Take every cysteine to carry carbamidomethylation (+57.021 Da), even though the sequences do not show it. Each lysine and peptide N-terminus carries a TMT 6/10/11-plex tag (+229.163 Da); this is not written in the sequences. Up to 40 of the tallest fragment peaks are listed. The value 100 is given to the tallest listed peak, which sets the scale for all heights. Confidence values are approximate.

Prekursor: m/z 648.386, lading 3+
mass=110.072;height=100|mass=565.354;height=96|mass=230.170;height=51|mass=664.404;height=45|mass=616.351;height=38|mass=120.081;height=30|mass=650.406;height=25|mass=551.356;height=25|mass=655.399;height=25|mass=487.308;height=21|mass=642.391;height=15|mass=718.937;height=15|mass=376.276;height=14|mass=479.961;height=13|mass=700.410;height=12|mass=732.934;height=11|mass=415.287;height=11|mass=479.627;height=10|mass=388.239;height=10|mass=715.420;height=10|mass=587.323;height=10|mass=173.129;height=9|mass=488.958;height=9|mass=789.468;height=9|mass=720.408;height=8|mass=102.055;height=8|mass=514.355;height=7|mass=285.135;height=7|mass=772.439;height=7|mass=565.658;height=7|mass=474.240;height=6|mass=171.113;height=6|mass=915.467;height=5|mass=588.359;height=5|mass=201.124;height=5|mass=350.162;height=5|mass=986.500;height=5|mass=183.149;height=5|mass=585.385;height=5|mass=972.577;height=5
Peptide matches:
1. TGVEVGKPTHFTVL: firm
Mods: only the fixed ones
Formula: C84[13C]8H149N19[15N]2O24
Calculated monoisotopic mass: 1942.1293 Da
Bonds covered: 8 of 13
Protein: Filamin-C (Flnc, Q8VHX6)
Position in protein: 881-894
Measured neutral mass: 1942.136 Da
Peptide ends: one end was not made by the enzyme
Interpreted peaks: b_2 = 388.239; b_3 = 487.308; b_4 = 616.351; b_5 = 715.420; b_6 = 772.439; b_7++ = 565.354; b_9++ = 664.404; b_10++ = 732.934; y_11-NH3++ = 720.408; b_9-H2O++ = 655.399; a_4 = 588.359; internal TV-CO = 173.129; internal TV = 201.124; internal HF = 285.135; internal GK = 415.287; internal VGK = 514.355; immonium E = 102.055; immonium H = 110.072; immonium F = 120.081; whole tag = 230.170

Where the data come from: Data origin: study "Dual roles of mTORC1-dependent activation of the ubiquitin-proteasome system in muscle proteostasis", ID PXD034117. Species: Mus musculus. Recorded for this sample: material: skeletal muscle. Enzyme used for proteolysis: trypsin. Analysis was carried out on Q Exactive HF.